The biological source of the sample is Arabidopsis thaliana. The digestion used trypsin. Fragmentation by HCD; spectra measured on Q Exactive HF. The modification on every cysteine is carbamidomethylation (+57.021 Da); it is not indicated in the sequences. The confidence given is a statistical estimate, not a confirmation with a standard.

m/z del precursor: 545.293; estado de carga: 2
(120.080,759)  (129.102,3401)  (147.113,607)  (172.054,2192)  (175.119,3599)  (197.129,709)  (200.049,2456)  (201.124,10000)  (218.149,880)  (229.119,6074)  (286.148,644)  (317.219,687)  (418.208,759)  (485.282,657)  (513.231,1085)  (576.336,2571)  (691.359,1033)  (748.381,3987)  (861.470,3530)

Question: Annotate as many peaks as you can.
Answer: 201.124 is a2 | 229.119 is b2 | 748.381 is y8 | 861.470 is y9 | 129.102 is y1-H2O | 576.336 is y6 | 691.359 is y7 | 218.149 is y2 | 317.219 is y3 | 147.113 is y1

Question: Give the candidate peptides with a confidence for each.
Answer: VELGDGTTVAK [high]